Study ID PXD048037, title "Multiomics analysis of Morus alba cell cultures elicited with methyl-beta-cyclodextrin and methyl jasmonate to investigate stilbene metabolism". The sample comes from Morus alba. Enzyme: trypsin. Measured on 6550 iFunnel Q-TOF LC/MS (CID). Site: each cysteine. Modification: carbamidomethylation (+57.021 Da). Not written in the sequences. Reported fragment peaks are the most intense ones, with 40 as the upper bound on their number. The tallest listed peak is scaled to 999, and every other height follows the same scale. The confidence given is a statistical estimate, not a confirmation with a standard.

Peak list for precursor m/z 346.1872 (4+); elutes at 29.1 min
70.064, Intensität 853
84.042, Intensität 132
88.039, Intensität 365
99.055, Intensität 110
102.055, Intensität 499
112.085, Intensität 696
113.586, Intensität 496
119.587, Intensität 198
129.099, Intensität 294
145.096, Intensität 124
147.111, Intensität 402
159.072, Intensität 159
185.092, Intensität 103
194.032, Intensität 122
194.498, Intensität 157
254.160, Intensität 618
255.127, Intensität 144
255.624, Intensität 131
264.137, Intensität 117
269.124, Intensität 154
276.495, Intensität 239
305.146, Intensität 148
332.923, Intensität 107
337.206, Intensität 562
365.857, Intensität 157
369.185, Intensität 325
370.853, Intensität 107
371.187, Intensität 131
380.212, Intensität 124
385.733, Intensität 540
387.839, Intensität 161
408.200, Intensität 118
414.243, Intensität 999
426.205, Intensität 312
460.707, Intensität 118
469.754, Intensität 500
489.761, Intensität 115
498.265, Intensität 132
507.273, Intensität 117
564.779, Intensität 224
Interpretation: RPDGEGPHIYLK - confident
Modified residues: none
Molecular formula: C62H96N18O18
Precursor error: +3.4 ppm
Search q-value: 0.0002
Source protein: Tryptophan synthase (L484_017799, W9RBZ6)
Residues: 143-154
Stretches of unproven order: R1-P2, H8-L11
Identified fragments:
- 70.064: imm(P)
- 88.039: imm(D)
- 102.055: imm(E)
- 112.085: imm(R-NH3)
- 147.111: y1
- 254.160: b2
- 269.124: b5-H2O^2+
- 276.495: y7^3+
- 337.206: y5^2+
- 369.185: b3
- 385.733: y6^2+
- 408.200: b4-H2O
- 414.243: y7^2+
- 426.205: b4
- 469.754: y8-H2O^2+
- 498.265: y9-H2O^2+
- 507.273: y9^2+
- 564.779: y10^2+